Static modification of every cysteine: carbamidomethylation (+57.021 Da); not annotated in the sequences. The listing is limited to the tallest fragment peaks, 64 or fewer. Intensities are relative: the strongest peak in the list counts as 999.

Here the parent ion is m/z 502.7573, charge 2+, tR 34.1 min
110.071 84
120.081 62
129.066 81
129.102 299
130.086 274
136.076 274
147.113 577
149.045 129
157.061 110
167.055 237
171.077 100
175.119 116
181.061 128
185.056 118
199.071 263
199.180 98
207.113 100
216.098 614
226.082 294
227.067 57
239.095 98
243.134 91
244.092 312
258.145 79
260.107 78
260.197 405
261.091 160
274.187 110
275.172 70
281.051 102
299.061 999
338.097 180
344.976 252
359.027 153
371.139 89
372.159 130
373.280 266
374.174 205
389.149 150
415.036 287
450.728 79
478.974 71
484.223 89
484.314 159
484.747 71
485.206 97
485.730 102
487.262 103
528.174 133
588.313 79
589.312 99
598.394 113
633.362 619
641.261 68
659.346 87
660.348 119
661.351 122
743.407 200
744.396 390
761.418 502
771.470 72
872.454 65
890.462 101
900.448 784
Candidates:
1) NEQMELIK (confidence 99%)
Modified residues: none | Molecular formula: C42H73N11O15S | Theoretical neutral mass: 1003.5008 Da | Mass error: -0.8 ppm | Explained intensity: 44% | Source protein: Uronyl 2-sulfotransferase (UST, Q9Y2C2)
Fragment ions: 129.102 [y(1)-H2O], 130.086 [y(1)-NH3], 147.113 [y(1)], 216.098 [a(2)], 226.082 [b(2)-H2O], 227.067 [b(2)-NH3], 244.092 [b(2)], 260.197 [y(2)], 371.139 [EQM-H2O internal], 373.280 [y(3)], 374.174 [MEL internal], 389.149 [EQM internal], 484.314 [y(4)-H2O], 633.362 [y(5)], 743.407 [y(6)-H2O], 744.396 [y(6)-NH3], 761.418 [y(6)], 872.454 [y(7)-H2O], 890.462 [y(7)]

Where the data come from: Sample: Homo sapiens. enzyme=trypsin. Fragmentation was carried out by HCD.